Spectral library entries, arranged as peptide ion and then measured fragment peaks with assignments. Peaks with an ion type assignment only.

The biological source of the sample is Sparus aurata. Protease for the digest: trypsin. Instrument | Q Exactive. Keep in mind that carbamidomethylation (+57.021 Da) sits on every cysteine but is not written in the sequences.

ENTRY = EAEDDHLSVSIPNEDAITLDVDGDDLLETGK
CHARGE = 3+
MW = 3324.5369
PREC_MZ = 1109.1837
M/Z, I, annotation
286.174, 0.540, internal AIT
305.180, 0.288, y3
341.143, 0.314, internal PNE
399.257, 0.239, internal AITL
434.222, 0.233, y4
456.169, 0.710, internal PNED
527.206, 0.457, internal PNEDA
547.305, 0.167, y5
640.289, 0.170, internal PNEDAI
810.322, 0.272, b7
897.350, 0.200, b8
947.459, 0.355, y9
978.405, 0.271, b9-H2O
996.416, 0.207, b9
1062.489, 0.456, y10
1065.434, 0.379, b10-H2O
1083.450, 0.194, b10
1161.551, 0.297, y11
1178.524, 1.000, b11-H2O
1196.533, 0.421, b11
1276.580, 0.690, y12
1389.666, 0.382, y13
1490.712, 0.560, y14
1491.722, 0.869, y14 isotope
$$$$
Confidence: very strong, 99%

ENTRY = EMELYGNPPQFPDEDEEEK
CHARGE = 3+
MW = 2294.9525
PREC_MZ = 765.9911
M/Z, I, annotation
233.094, 0.204, a2
243.078, 0.240, b2-H2O
261.089, 0.134, b2
276.154, 0.147, y2
323.169, 0.436, internal PPQ
335.133, 0.118, internal YGN
372.120, 0.289, b3-H2O
390.131, 0.199, b3
470.238, 0.186, internal PPQF
485.204, 0.176, b4-H2O
495.696, 0.317, y8++
534.238, 0.131, y4
681.784, 0.122, y11++
730.310, 0.863, y12++
778.305, 0.189, y6
893.331, 0.182, y7
990.384, 1.000, y8
1137.452, 0.356, y9
1362.562, 0.238, y11
$$$$
Confidence: very strong, 99%